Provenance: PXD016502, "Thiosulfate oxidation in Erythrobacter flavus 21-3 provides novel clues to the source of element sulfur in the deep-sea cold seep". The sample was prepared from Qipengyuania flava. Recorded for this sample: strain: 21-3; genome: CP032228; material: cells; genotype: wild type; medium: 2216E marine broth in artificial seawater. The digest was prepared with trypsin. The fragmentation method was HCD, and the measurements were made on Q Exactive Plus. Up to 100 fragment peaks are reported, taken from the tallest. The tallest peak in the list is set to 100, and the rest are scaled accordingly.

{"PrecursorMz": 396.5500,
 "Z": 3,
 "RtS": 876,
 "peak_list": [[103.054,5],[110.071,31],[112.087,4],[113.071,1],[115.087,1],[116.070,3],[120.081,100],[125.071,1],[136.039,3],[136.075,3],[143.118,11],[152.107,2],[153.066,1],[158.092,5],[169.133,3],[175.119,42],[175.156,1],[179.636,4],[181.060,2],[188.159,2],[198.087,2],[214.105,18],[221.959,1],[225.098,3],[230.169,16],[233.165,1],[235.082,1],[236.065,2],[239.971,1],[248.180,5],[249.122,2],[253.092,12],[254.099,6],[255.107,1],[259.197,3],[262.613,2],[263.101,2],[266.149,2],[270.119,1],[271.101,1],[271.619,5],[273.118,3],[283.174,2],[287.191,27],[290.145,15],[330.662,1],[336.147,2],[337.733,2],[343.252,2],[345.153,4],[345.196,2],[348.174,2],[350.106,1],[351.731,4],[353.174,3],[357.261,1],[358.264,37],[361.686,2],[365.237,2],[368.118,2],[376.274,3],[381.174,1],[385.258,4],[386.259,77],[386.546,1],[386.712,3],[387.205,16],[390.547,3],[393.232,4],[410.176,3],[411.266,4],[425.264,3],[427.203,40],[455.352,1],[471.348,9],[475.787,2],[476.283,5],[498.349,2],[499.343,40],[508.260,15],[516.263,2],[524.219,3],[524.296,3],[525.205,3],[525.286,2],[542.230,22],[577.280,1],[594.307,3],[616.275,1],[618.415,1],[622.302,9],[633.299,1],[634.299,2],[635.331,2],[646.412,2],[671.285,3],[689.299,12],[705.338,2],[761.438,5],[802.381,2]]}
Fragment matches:
175.119 → y1 +R
290.145 → y2 +D
427.203 → y3 +H
214.105 → y3++
542.230 → y4 +D
271.619 → y4++
689.299 → y5 +F
345.153 → y5++
802.381 → y6 +L
287.191 → b1 +[TMT6plex]-G
386.259 → b2 +V
499.343 → b3 +L
646.412 → b4 +F
761.438 → b5 +D
158.092 → y1-NH3
273.118 → y2-NH3
410.176 → y3-NH3
524.219 → y4-H2O
525.205 → y4-NH3
262.613 → y4-H2O++
671.285 → y5-H2O
336.147 → y5-H2O++
259.197 → a1
358.264 → a2
471.348 → a3
618.415 → a4
390.547 → p-H2O+++
225.098 → internal DH-CO
253.092 → internal DH
263.101 → internal FD
368.118 → internal DHD
110.071 → immonium H
112.087 → immonium R-NH3
120.081 → immonium F
230.169 → intact tag
First choice: [TMT6plex]-GVLFDHDR
Certainty: 0.99
Alternative assignments: none in contention
Formula: C50[13C]4H83N14[15N]O15; Monoisotopic mass: 1186.6298 Da; Precursor error: -1.3 ppm; Matched intensity: 75%; Cleavages seen: 7 of 7; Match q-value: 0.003; From protein: DNA-directed RNA polymerase subunit beta (rpoB, A0A5P6N7W0); Residues: 171-178; Measured neutral mass: 1186.628 Da; Stretches of unproven order: none